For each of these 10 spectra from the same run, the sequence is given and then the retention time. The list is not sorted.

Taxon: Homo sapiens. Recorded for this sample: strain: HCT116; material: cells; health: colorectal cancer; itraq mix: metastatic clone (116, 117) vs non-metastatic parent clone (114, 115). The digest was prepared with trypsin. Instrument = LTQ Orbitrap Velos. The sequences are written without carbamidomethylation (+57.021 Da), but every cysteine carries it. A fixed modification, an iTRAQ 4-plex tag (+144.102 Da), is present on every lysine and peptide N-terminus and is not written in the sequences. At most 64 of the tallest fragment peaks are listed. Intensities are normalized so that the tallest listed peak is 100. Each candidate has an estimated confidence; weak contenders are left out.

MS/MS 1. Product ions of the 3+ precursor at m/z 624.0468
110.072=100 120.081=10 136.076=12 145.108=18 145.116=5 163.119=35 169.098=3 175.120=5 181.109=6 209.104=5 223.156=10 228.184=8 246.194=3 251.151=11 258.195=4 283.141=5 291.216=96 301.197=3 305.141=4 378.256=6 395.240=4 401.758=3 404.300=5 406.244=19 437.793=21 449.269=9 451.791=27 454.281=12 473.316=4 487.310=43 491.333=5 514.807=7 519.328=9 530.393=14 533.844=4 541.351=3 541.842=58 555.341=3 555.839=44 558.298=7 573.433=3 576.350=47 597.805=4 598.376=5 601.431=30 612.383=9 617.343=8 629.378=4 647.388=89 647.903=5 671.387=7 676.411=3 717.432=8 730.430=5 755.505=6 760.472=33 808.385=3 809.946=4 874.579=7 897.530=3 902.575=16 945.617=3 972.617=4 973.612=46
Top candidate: IKAPGFAHLAGLDK
Probability correct: 99%
What each peak is:
immonium H 110.072
immonium F 120.081
int AP 169.098
int AH-CO 181.109
int AH 209.104
int HL-CO 223.156
int HL 251.151
b1 258.195
y1 291.216
b5(2+) 378.256
y2 406.244
y7(2+) 449.269
b6(2+) 451.791
b7(2+) 487.310
y3 519.328
b2 530.393
b8(2+) 555.839
a3 573.433
y4 576.350
b3 601.431
b9(2+) 612.383
y5-H2O 629.378
y5 647.388
b10(2+) 647.903
b11(2+) 676.411
b5 755.505
y6 760.472
a6 874.579
y7 897.530
b6 902.575
a7 945.617
b7 973.612
Elution time: 66.5 minutes

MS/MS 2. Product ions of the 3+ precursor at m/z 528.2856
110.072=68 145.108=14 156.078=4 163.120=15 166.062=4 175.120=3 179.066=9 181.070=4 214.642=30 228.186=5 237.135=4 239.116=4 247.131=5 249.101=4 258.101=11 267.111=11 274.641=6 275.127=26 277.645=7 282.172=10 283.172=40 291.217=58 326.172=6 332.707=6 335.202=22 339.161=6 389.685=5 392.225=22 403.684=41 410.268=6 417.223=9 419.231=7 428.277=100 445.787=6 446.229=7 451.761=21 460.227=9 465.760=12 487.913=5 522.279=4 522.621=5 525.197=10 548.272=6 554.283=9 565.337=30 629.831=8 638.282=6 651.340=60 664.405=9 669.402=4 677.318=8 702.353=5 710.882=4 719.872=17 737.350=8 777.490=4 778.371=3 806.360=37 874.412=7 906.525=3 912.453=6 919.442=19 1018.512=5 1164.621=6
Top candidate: HHEEEIVHHK
Probability correct: 90%
What each peak is:
immonium H 110.072
y2(2+) 214.642
int VH 237.135
int HE-CO 239.116
int HH-CO 247.131
int HE-H2O 249.101
int HE 267.111
b3(2+) 274.641
int HH 275.127
b1 282.172
y3(2+) 283.172
y1 291.217
y4(2+) 332.707
b4(2+) 339.161
b5(2+) 403.684
y2-H2O 410.268
b2 419.231
y2 428.277
b6(2+) 460.227
parent-H2O(3+) 522.279
int HEEE 525.197
b3 548.272
y3 565.337
y9(2+) 651.340
y4 664.405
b4 677.318
y5 777.490
b5 806.360
y6 906.525
b6 919.442
b7 1018.512
y8 1164.621
Elution time: 6.2 minutes

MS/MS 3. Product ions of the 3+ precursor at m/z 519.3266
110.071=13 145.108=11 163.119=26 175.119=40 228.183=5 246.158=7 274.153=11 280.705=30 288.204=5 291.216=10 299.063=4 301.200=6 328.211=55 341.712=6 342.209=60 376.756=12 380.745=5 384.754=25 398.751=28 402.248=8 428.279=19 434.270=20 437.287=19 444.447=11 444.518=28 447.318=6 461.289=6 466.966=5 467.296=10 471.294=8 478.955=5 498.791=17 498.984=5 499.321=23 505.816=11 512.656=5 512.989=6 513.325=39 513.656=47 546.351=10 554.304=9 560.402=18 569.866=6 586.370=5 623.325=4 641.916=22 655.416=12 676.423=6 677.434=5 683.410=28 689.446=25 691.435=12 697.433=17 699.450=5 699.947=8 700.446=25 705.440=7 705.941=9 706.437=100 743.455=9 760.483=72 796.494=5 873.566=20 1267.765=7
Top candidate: EKHLAEIKR
Probability correct: 99%
What each peak is:
immonium H 110.071
tag ion 145.108
y1 175.119
a1 246.158
b1 274.153
y3(2+) 280.705
b3(2+) 342.209
y5(2+) 380.745
b4(2+) 398.751
y6-H2O(2+) 428.279
b5(2+) 434.270
y6(2+) 437.287
y2 447.318
b6(2+) 498.791
y7(2+) 505.816
parent-H2O(3+) 513.325
parent-NH3(3+) 513.656
b2 546.351
y3 560.402
int AEIK 586.370
y8(2+) 641.916
a3 655.416
b3 683.410
y4 689.446
b8(2+) 691.435
y5-NH3 743.455
y5 760.483
b4 796.494
y6 873.566
Elution time: 12.9 minutes

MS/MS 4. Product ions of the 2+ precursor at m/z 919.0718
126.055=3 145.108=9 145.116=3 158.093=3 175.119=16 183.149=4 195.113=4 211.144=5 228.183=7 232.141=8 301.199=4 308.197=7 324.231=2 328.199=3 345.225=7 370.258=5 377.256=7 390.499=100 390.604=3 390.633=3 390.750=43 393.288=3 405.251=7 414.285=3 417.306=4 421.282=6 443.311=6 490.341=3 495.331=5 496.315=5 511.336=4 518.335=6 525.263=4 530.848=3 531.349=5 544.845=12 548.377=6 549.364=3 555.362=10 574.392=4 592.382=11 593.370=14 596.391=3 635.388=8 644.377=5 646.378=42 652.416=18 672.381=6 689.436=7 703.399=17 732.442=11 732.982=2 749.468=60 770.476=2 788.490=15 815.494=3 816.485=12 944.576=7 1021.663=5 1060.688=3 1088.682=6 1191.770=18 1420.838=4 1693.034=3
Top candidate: KGGDGIKPPPIIGR
Probability correct: 99%
What each peak is:
tag ion 145.108
y1-NH3 158.093
y1 175.119
int PI-CO 183.149
int PP 195.113
int PI 211.144
y2 232.141
int PPI 308.197
int PII 324.231
y3-NH3 328.199
y3 345.225
int KP 370.258
int PPPI 405.251
b1 417.306
int PPII 421.282
int GIK 443.311
y8(2+) 511.336
int PPPII 518.335
b3 531.349
b7(2+) 544.845
y5 555.362
b8(2+) 593.370
y10(2+) 596.391
y6-NH3 635.388
b4 646.378
y6 652.416
b5 703.399
y7-NH3 732.442
y7 749.468
a6 788.490
b6 816.485
y8 1021.663
a7 1060.688
b7 1088.682
y10 1191.770
y13 1420.838
Elution time: 39.2 minutes

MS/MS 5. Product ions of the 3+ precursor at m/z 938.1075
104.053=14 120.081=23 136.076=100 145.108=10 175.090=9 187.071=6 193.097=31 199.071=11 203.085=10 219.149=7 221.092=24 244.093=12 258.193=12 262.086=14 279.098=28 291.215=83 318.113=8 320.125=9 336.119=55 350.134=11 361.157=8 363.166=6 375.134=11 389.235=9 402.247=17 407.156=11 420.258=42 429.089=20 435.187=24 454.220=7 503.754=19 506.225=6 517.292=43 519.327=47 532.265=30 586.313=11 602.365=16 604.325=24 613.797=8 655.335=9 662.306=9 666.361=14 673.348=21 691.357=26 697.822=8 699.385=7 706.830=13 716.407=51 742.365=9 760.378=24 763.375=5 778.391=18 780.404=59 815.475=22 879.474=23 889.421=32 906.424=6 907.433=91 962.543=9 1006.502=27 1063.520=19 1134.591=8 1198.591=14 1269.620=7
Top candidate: IMQSSSEVGYDAMAGDFVNM(ox)VEK
Probability correct: 99%
What each peak is:
immonium M 104.053
immonium F 120.081
immonium Y 136.076
int AM-CO 175.090
int DA 187.071
int GY-CO 193.097
int AM 203.085
int GY 221.092
int AGD 244.093
b1 258.193
int NM(ox) 262.086
int YD 279.098
y1 291.215
int DAM 318.113
int GDF 320.125
int GYD 336.119
int YDA 350.134
int VNM(ox) 361.157
int MAGD 375.134
b2 389.235
y2-H2O 402.247
int GYDA 407.156
y2 420.258
int VGYD 435.187
b3 517.292
y3 519.327
b4-H2O 586.313
y4-CH4SO 602.365
b4 604.325
y4 666.361
b5-H2O 673.348
b5 691.357
y5-CH4SO 716.407
b6-H2O 760.378
y5-NH3 763.375
b6 778.391
y5 780.404
y6-CH4SO 815.475
y6 879.474
b7-H2O 889.421
b7 907.433
y7-CH4SO 962.543
b8 1006.502
b9 1063.520
y9-CH4SO 1134.591
y9 1198.591
y10 1269.620
Elution time: 99.1 minutes

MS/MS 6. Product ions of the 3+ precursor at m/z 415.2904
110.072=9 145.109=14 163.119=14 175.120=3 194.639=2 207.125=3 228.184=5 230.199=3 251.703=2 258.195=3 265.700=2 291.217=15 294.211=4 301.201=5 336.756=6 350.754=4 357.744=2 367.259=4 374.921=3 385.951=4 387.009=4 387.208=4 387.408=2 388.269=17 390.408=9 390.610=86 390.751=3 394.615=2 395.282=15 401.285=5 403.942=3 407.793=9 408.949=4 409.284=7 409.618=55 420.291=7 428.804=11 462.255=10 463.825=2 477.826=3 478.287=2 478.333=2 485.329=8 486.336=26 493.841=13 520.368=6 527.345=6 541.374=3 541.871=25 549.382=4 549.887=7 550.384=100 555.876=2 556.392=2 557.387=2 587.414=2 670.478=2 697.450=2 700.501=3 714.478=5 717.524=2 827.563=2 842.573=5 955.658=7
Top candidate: LKGIRPK
Probability correct: 98%
What each peak is:
tag ion 145.109
y2(2+) 194.639
a1 230.199
b1 258.195
b2(2+) 265.700
y1 291.217
b3(2+) 294.211
b4(2+) 350.754
y5(2+) 357.744
y2 388.269
parent-H2O(3+) 409.284
parent-NH3(3+) 409.618
b5-NH3(2+) 420.291
b5(2+) 428.804
y6-NH3(2+) 485.329
y6(2+) 493.841
y3-NH3 527.345
b3 587.414
y5-NH3 697.450
b4 700.501
y5 714.478
Elution time: 17.8 minutes

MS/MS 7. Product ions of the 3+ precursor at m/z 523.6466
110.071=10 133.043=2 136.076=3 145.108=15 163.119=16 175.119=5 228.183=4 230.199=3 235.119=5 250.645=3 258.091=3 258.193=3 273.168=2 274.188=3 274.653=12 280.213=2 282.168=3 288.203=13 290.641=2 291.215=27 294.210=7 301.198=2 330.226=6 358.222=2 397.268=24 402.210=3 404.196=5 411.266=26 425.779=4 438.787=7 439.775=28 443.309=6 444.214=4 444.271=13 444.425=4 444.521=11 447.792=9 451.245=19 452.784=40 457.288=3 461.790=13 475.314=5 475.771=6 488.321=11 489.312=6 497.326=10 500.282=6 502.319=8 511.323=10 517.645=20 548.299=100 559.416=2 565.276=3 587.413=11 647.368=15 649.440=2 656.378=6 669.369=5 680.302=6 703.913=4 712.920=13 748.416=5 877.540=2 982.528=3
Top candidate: IGKPHTVPCK
Probability correct: 99%
What each peak is:
immonium H 110.071
immonium C(cam) 133.043
tag ion 145.108
a1 230.199
int PH 235.119
int PC 258.091
b1 258.193
y1-NH3 274.188
y3(2+) 274.653
y1 291.215
b3(2+) 294.210
int GK 330.226
b5(2+) 411.266
y2 451.245
b6-H2O(2+) 452.784
b6(2+) 461.790
b7-H2O(2+) 502.319
b7(2+) 511.323
parent-H2O(3+) 517.645
y3 548.299
a3 559.416
b3 587.413
y4 647.368
y9(2+) 656.378
y5 748.416
y7 982.528
Elution time: 23.2 minutes

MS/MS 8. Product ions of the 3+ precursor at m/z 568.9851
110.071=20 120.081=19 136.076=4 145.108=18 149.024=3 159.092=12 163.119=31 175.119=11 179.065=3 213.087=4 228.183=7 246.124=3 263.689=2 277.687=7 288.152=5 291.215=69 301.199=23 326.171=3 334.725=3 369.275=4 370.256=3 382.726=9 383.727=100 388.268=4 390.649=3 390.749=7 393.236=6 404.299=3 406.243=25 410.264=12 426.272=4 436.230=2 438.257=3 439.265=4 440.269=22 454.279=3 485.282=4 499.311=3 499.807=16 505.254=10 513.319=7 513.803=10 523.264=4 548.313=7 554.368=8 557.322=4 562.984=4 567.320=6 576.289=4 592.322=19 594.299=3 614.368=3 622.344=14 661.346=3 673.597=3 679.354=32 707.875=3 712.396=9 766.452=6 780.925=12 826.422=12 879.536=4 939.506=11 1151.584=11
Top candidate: HKPDLFSWDK
Probability correct: 99%
What each peak is:
immonium H 110.071
immonium F 120.081
tag ion 145.108
immonium W 159.092
int PD 213.087
b2(2+) 277.687
y3-NH3(2+) 288.152
y1 291.215
int PDL 326.171
int KP 370.256
b4(2+) 383.727
y2 406.243
b5(2+) 440.269
int KPD 485.282
b6(2+) 513.803
b7-H2O(2+) 548.313
b2 554.368
b7(2+) 557.322
parent-H2O(3+) 562.984
y3 592.322
y4-H2O 661.346
y4 679.354
b9(2+) 707.875
y9(2+) 712.396
b4 766.452
y5 826.422
b5 879.536
y6 939.506
y8 1151.584
Elution time: 57.9 minutes

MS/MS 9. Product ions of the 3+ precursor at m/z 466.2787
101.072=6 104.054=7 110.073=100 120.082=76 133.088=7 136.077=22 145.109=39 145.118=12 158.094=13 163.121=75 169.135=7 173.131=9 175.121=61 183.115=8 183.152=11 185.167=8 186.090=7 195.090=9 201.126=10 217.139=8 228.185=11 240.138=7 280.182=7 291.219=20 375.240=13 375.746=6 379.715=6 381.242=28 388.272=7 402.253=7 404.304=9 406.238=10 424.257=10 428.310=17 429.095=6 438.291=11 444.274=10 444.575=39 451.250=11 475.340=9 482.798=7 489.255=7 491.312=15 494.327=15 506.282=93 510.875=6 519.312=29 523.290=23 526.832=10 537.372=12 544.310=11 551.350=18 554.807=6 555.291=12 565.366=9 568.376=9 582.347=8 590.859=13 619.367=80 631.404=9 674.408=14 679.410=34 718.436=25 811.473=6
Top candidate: VHIGQVIMSIR
Probability correct: 99%
What each peak is:
immonium Q 101.072
immonium M 104.054
immonium H 110.073
y1-NH3 158.094
int SI-CO 173.131
y1 175.121
int SI-H2O 183.115
int GQ 186.090
int SI 201.126
y3 375.240
b2 381.242
y4-NH3 489.255
b3 494.327
y4 506.282
b4 551.350
y5 619.367
b5 679.410
y6 718.436
Elution time: 74.6 minutes

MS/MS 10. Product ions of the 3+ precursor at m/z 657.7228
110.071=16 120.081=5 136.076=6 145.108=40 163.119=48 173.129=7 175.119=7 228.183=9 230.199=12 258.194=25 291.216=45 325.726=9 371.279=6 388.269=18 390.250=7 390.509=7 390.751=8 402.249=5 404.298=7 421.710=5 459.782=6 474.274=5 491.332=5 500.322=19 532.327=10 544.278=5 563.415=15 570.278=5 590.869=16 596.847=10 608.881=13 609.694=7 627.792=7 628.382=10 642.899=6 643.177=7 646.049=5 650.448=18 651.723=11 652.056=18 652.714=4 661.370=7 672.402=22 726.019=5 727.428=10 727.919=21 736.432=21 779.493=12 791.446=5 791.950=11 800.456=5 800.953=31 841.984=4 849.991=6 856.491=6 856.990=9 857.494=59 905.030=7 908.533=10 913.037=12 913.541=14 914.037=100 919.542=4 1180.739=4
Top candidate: LLEQYKEESKK
Probability correct: 99%
What each peak is:
immonium Y 136.076
tag ion 145.108
a1 230.199
b1 258.194
y1 291.216
y3(2+) 325.726
b2 371.279
y4(2+) 390.250
int KE 402.249
b3 500.322
b6(2+) 532.327
y2 563.415
y6(2+) 590.869
b7(2+) 596.847
b4 628.382
y3 650.448
parent-H2O(3+) 651.723
parent-NH3(3+) 652.056
b8(2+) 661.370
y7(2+) 672.402
y8-H2O(2+) 727.428
y8-NH3(2+) 727.919
y8(2+) 736.432
y4 779.493
b5 791.446
y9-H2O(2+) 791.950
y9(2+) 800.953
y10(2+) 857.494
y5 908.533
y6 1180.739
Elution time: 40.2 minutes